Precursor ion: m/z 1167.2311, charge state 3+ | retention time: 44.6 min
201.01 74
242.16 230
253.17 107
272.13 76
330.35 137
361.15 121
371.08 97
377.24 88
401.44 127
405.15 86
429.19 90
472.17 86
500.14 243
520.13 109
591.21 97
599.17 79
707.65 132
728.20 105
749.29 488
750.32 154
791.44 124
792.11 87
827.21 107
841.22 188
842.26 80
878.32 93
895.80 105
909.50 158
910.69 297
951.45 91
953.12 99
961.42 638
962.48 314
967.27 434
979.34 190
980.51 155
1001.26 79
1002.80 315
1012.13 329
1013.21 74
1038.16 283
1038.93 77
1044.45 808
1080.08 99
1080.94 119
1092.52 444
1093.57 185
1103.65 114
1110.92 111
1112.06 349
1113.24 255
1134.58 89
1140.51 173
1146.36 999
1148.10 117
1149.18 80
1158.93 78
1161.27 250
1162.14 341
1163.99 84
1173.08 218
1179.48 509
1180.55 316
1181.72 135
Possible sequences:
1. VAAEEVENHLLAHPAVHDAAM[+15.9949]VSMPDQFLGER - strong
2. VAAEEVENHLLAHPAVHDAAMVSM[+15.9949]PDQFLGER - very weak
Molecular formula: C151H235N43O49S2
Calculated mass: 3498.6660 Da
Backbone bonds with an ion: 18 of 31
Protein match: 2,3-dihydroxybenzoate-AMP ligase (dhbE, P40871)
Species: Bacillus subtilis
Precursor neutral mass: 3498.671 Da
Matched peaks under the best match: y_3 +GER 361.15, y_6 +QFL 749.29, y_8 +PD 961.42, y_10 +SM 1179.48, y_16^2+ 910.69, y_19^2+ +PAV 1044.45, y_21^2+ +AH 1148.10, b_3 +VAA 242.16, b_4 +E 371.08, b_5 +E 500.14, b_6 +V 599.17, b_7 +E 728.20, b_9 +NH 979.34, b_15^2+ 791.44, b_17^2+ +VH 909.50, b_18^2+ +D 967.27, b_19^2+ +A 1002.80, b_20^2+ +A 1038.16, b_10 or y_9 1092.52, y_6 13C 750.32, y_8 13C 962.48, y_10 13C 1180.55

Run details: Biological source: Bacillus subtilis subsp. subtilis NCIB 3610 = ATCC 6051 = DSM 10. The sample: strain: NCIB 3610; material: pellicle biofilm cells; time: 28 h. Digestion protease: trypsin. Spectra were acquired by HCD fragmentation. Expect fragment mass errors of up to 0.5 m/z.